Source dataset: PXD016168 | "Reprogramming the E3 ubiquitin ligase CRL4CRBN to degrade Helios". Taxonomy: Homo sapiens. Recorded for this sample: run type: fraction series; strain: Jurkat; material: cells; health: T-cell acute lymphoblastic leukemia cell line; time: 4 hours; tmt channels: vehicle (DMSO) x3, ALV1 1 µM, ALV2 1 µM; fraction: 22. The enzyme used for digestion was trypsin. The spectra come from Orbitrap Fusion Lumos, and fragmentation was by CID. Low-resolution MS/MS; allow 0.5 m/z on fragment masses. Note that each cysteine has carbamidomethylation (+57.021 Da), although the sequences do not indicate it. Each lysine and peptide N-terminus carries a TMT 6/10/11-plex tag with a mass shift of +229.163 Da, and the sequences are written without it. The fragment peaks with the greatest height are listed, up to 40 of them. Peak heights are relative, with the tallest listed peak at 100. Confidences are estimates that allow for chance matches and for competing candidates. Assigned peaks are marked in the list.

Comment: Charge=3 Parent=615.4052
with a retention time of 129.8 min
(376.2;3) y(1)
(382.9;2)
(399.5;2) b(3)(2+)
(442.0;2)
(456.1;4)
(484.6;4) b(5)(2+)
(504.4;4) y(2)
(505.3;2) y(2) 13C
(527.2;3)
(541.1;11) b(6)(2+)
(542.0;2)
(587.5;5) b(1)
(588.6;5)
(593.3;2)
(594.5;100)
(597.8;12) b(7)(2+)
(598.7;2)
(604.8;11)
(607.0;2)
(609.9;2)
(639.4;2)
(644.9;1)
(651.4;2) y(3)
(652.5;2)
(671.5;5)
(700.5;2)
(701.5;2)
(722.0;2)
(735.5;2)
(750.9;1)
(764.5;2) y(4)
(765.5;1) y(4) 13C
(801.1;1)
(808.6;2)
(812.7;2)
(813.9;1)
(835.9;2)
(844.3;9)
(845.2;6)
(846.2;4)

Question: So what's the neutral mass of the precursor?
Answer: 1843.194 Da = 3 × (m/z − 1.00728).

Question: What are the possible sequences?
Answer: KPIIGILM[Oxidation]QK
Estimated confidence: confident, 99%

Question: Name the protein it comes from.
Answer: Gamma-glutamyl hydrolase (GGH, Q92820), residues 33 to 42.

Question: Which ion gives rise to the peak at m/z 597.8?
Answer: m/z 597.8, ion b(7)(2+), the first 7 residues (KPIIGIL), charge 2+.

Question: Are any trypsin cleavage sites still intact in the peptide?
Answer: No.